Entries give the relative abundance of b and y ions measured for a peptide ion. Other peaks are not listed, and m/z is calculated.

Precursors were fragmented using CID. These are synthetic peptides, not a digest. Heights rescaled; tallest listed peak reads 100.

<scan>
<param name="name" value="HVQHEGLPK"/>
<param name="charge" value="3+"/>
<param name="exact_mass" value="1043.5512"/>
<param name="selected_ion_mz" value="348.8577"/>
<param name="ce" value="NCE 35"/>
<mzs>401.204 316.151 414.271 237.135 251.630 449.730 340.690 244.166 454.253 543.314 502.252 147.113 365.193 344.662 801.400 357.250 680.373 688.316 631.295 272.160 183.100 179.128</mzs>
<intensities>100 84 59 49 47 43 33 31 30 27 19 17 12 10 7 5 3 2 1 1 1 1</intensities>
<label>"b7^2+" "b5^2+" "y4" "b2" "b4^2+" "b8^2+" "y6^2+" "y2" "y8^2+" "y5" "b4" "y1" "b3" "b6^2+" "b7" "y3" "y6" "b6" "b5" "y5^2+" "b3^2+" "y3^2+"</label>
</scan>

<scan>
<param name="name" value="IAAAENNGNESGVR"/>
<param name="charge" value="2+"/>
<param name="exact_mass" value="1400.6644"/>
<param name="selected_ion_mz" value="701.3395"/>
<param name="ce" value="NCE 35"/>
<mzs>946.434 609.279 1075.476 718.348 684.331 832.391 418.241 1146.513 573.760 547.283 644.797 331.209 661.326 984.438 1217.551 1227.560 456.245 256.166 570.288 327.203 1071.470 538.242 855.396 274.187 1128.492 473.720 741.353 1288.588 416.699</mzs>
<intensities>100 90 60 58 50 49 43 31 25 21 19 19 19 17 16 15 14 13 12 12 9 8 5 3 3 3 2 1 1</intensities>
<label>"y9" "y12^2+" "y10" "y7" "b7" "y8" "y4" "y11" "y11^2+" "y5" "y13^2+" "y3" "y6" "b10" "y12" "b13" "b5" "b3" "b6" "b4" "b11" "y10^2+" "b9" "y2" "b12" "y9^2+" "b8" "y13" "y8^2+"</label>
</scan>

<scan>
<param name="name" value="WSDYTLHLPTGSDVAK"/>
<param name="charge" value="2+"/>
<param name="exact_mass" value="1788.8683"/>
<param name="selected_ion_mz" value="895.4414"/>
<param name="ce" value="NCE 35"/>
<mzs>774.399 1016.484 1024.542 887.483 701.372 737.336 1137.626 758.886 1473.664 802.402 1238.674 903.400 1572.733 766.341 822.389 1643.770 786.870 636.306 677.346 557.272 317.218 576.299 389.146 1358.638 1214.584 1401.737 653.257 552.209 679.822 432.245 519.277 619.841 569.317 1113.536 1271.605 1516.764 444.245 274.119 1603.796</mzs>
<intensities>100 63 48 32 22 20 16 14 13 12 11 10 8 7 7 6 5 4 4 3 3 3 3 3 3 3 3 2 2 2 2 1 1 1 1 1 1 1 1</intensities>
<label>"y8" "b8" "y10" "y9" "y13^2+" "b13^2+" "y11" "y14^2+" "b13" "y15^2+" "y12" "b7" "b14" "b6" "b15^2+" "b15" "b14^2+" "b11^2+" "y7" "b9^2+" "y3" "y6" "b3" "b12" "b10" "y13" "b5" "b4" "b12^2+" "y4" "y5" "y12^2+" "y11^2+" "b9" "b11" "y14" "y9^2+" "b2" "y15"</label>
</scan>

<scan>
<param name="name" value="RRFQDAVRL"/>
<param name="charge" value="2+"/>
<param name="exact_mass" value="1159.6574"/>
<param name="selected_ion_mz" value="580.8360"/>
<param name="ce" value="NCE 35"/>
<mzs>515.289 458.309 502.785 703.363 848.462 352.185 588.336 313.210 437.238 387.271 387.704 460.278 1004.564 873.469 288.203 701.394 351.201 1029.570 774.401 287.171</mzs>
<intensities>100 48 32 21 7 5 3 3 3 2 2 2 2 2 2 1 1 1 1 1</intensities>
<label>"b8^2+" "y4" "y8^2+" "b5" "y7" "b5^2+" "b4" "b2" "b7^2+" "y3" "b6^2+" "b3" "y8" "b7" "y2" "y6" "y6^2+" "b8" "b6" "y5^2+"</label>
</scan>

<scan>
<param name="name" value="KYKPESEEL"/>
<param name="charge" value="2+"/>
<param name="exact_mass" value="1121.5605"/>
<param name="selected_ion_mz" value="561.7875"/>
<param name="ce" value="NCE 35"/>
<mzs>703.314 496.240 994.473 420.261 292.166 862.430 831.409 646.356 991.473 431.719 733.388 261.145 477.219 517.313 259.160 390.187 606.262 367.198 416.208</mzs>
<intensities>100 84 67 48 39 34 28 23 13 10 7 7 7 3 2 2 1 1 1</intensities>
<label>"y6" "b8^2+" "y8" "b3" "b2" "b7" "y7" "b5" "b8" "b7^2+" "b6" "y2" "y4" "b4" "b4^2+" "y3" "y5" "b6^2+" "y7^2+"</label>
</scan>

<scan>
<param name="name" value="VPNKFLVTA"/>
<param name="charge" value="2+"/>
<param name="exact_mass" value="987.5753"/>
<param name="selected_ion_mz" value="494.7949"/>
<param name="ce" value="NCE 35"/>
<mzs>445.261 798.487 450.271 191.103 792.461 699.419 889.514 399.747 197.128 290.171 439.266 678.419 586.335 550.324 899.535 350.213 403.255 396.734 311.171 220.137</mzs>
<intensities>100 36 19 17 11 10 5 3 3 3 2 2 1 1 1 1 1 1 1 1</intensities>
<label>"y8^2+" "b7" "b8^2+" "y2" "y7" "b6" "y8" "b7^2+" "b2" "y3" "b4" "y6" "b5" "y5" "b8" "b6^2+" "y4" "y7^2+" "b3" "b4^2+"</label>
</scan>

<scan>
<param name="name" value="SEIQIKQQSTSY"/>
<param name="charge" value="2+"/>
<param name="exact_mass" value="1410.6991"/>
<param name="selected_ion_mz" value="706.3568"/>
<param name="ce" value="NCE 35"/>
<mzs>841.405 598.320 955.521 571.309 954.489 615.820 1143.600 458.225 1082.548 269.113 1042.553 572.304 457.193 827.462 330.166 585.251 541.777 421.206 370.161 217.082 713.310 521.780 1195.632 478.264 1230.632 662.841 477.748 414.235 350.205 699.404 1324.674</mzs>
<intensities>100 86 66 61 39 26 26 24 23 23 19 19 16 15 13 12 10 9 9 7 5 4 3 2 2 1 1 1 1 1 1</intensities>
<label>"y7" "y10^2+" "b8" "b5" "y8" "b11^2+" "b10" "b4" "y9" "y2" "b9" "b10^2+" "y4" "b7" "b3" "y5" "y9^2+" "y7^2+" "y3" "b2" "y6" "b9^2+" "y10" "b8^2+" "b11" "y11^2+" "y8^2+" "b7^2+" "b6^2+" "b6" "y11"</label>
</scan>

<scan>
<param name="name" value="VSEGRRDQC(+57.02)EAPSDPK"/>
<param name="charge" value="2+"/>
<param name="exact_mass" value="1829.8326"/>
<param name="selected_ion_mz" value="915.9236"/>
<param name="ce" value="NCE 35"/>
<mzs>794.344 800.401 758.352 1031.446 614.314 1217.533 903.388 685.374 1302.574 543.277 1288.570 928.460 842.871 1472.655 644.789 822.873 529.273</mzs>
<intensities>100 3 2 1 1 1 1 1 1 1 1 1 1 1 1 1 1</intensities>
<label>"b14^2+" "b7" "y13^2+" "y9" "y6" "b10" "y8" "b6" "y11" "y5" "b11" "b8" "b15^2+" "b13" "b11^2+" "y14^2+" "b5"</label>
</scan>

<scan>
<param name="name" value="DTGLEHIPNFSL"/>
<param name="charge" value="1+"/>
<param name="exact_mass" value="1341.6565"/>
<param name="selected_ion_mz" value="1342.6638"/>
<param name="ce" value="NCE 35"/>
<mzs>766.373 653.289 1124.537 1227.637 1211.569 577.298 827.441 690.382 1126.589 977.469 956.484 516.230 863.426 1069.568 480.245 387.187</mzs>
<intensities>100 26 12 12 7 5 5 4 2 2 1 1 1 1 1 1</intensities>
<label>"b7" "b6" "b10" "y11" "b11" "y5" "y7" "y6" "y10" "b9" "y8" "b5" "b8" "y9" "y4" "b4"</label>
</scan>

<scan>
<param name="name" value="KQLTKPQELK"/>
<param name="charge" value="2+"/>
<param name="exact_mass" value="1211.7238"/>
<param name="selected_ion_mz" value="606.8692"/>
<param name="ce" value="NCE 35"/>
<mzs>542.822 533.816 956.578 843.493 614.351 953.541 260.197 599.388 1084.636 742.446 1066.625 471.293 370.245 824.499 257.161 477.274 389.239 517.298 422.250 696.440 478.792</mzs>
<intensities>100 49 40 24 23 21 14 14 12 11 9 8 6 4 4 3 2 2 1 1 1</intensities>
<label>"y9^2+" "b9^2+" "y8" "y7" "y5" "b8" "y2" "b5" "y9" "y6" "b9" "b4" "b3" "b7" "b2" "b8^2+" "y3" "y4" "y7^2+" "b6" "y8^2+"</label>
</scan>

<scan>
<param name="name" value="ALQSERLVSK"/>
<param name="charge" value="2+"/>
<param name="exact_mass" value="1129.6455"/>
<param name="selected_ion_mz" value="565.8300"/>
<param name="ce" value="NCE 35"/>
<mzs>897.515 473.769 818.473 984.547 234.145 530.311 946.532 602.398 798.447 731.441 685.363 333.213 446.297 185.128 313.187 399.727 400.219 529.262 492.777 409.740 343.185 449.261 366.224 301.703 1059.616</mzs>
<intensities>100 73 52 42 39 28 28 22 20 11 11 9 7 7 6 5 5 3 3 2 1 1 1 1 1</intensities>
<label>"b8" "y8^2+" "y7" "b9" "y2" "y9^2+" "y8" "y5" "b7" "y6" "b6" "y3" "y4" "b2" "b3" "b7^2+" "b4" "b5" "b9^2+" "y7^2+" "b6^2+" "b8^2+" "y6^2+" "y5^2+" "y9"</label>
</scan>

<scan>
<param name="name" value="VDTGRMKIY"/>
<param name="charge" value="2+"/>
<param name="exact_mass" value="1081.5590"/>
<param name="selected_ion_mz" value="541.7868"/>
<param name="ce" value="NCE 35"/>
<mzs>434.739 451.250 788.408 295.165 492.253 868.471 182.081 901.492 215.103 767.423 529.273 660.313 394.708 983.498 423.260 316.150 384.215 710.402 554.301 373.172 265.140</mzs>
<intensities>100 83 24 9 7 7 4 4 4 3 2 2 2 2 2 1 1 1 1 1 1</intensities>
<label>"y7^2+" "b8^2+" "b7" "y2" "y8^2+" "y7" "y1" "b8" "b2" "y6" "b5" "b6" "b7^2+" "y8" "y3" "b3" "y6^2+" "y5" "y4" "b4" "b5^2+"</label>
</scan>

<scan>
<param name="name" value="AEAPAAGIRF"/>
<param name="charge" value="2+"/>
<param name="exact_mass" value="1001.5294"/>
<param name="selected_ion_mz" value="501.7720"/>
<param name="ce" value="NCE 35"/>
<mzs>492.293 401.732 731.420 366.214 419.233 201.087 272.124 802.457 322.187 681.357 166.086 563.330 837.458 511.251 634.367 440.214 435.271 568.273 369.177 466.253 282.169</mzs>
<intensities>100 98 83 68 38 36 33 30 19 13 12 11 11 10 7 7 5 4 3 3 1</intensities>
<label>"y4" "y8^2+" "y7" "y7^2+" "b9^2+" "b2" "b3" "y8" "y2" "b8" "y1" "y5" "b9" "b6" "y6" "b5" "y3" "b7" "b4" "y9^2+" "y5^2+"</label>
</scan>

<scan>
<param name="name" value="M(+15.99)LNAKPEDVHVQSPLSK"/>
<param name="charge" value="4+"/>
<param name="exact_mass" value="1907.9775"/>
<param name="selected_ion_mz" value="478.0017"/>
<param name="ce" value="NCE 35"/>
<mzs>550.293 497.788 458.216 445.902 446.207 588.298 668.349 444.282 512.279 555.301 460.231 379.724 261.127 576.279 659.372 488.600 531.314 417.545 758.441 234.145 384.522 375.170 574.302 347.229 400.702 222.644 448.253 838.427 733.359 521.593 287.655 619.822 332.194 559.287 336.181 413.551 732.396 1014.492 147.113 507.750 370.536 671.354 330.190 266.160 915.424 299.171 800.397 824.936 895.500 1109.595</mzs>
<intensities>100 50 39 33 33 32 31 12 12 11 11 10 7 7 7 6 6 5 4 4 3 3 3 3 3 2 2 2 2 2 2 1 1 1 1 1 1 1 1 1 1 1 1 1 1 1 1 1 1 1</intensities>
<label>"y15^3+" "y9^2+" "b8^2+" "y12^3+" "b4" "b16^3+" "y12^2+" "y4" "y14^3+" "y10^2+" "b12^3+" "y7^2+" "b2" "b10^2+" "y6" "y13^3+" "y5" "b11^3+" "y7" "y2" "b10^3+" "b3" "b5" "y3" "b7^2+" "y4^2+" "y8^2+" "b15^2+" "b13^2+" "b14^3+" "b5^2+" "y11^2+" "y9^3+" "b15^3+" "b6^2+" "y11^3+" "y13^2+" "b9" "y1" "b9^2+" "y10^3+" "b6" "y6^2+" "y5^2+" "b8" "y8^3+" "b7" "y15^2+" "y8" "y10"</label>
</scan>